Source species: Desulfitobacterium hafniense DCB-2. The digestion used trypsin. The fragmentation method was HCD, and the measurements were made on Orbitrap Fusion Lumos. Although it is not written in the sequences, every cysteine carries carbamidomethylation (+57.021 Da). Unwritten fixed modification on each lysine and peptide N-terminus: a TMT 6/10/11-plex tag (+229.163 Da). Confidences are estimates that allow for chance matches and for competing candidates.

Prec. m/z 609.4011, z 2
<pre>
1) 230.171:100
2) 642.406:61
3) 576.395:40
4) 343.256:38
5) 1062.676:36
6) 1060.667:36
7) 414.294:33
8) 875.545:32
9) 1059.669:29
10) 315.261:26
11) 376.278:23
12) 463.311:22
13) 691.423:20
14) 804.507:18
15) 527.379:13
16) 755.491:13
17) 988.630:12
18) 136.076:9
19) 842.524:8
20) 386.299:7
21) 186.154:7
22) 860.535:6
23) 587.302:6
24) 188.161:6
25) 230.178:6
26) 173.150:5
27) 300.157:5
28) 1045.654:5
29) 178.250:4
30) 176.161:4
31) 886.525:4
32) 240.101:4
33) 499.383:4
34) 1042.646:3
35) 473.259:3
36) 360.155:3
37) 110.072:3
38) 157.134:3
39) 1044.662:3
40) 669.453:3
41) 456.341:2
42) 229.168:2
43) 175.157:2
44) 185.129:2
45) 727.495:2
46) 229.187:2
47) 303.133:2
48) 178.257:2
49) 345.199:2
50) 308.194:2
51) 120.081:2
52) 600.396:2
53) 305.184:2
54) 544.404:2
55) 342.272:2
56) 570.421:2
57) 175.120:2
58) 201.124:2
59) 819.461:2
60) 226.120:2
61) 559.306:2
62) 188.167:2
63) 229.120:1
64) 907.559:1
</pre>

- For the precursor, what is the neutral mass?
  By the relation M = (m/z − 1.00728) × 2, M is 1216.788 Da.

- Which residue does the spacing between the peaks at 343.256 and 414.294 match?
  The gap amounts to 71.038; the matching residue is alanine (A) at residue mass 71.037.

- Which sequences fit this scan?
  1. LALDLSK (confidence 0.99)

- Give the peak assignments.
  376.28 [y1], 463.31 [y2], 576.40 [y3], 691.42 [y4], 804.51 [y5], 875.55 [y6], 343.26 [b1], 414.29 [b2], 527.38 [b3], 642.41 [b4], 755.49 [b5], 842.52 [b6], 315.26 [a1], 386.30 [a2], 499.38 [a3], 727.50 [a5], 600.40 [prec-H2O 2+], 157.13 [internal-AL-CO], 185.13 [internal-AL], 201.12 [internal-LS], 229.12 [internal-LD], 300.16 [internal-ALD], 230.17 [cleaved tag]

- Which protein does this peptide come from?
  DEAD/DEAH box helicase domain protein (Dhaf_0631, B8FV51), residues 746 to 752.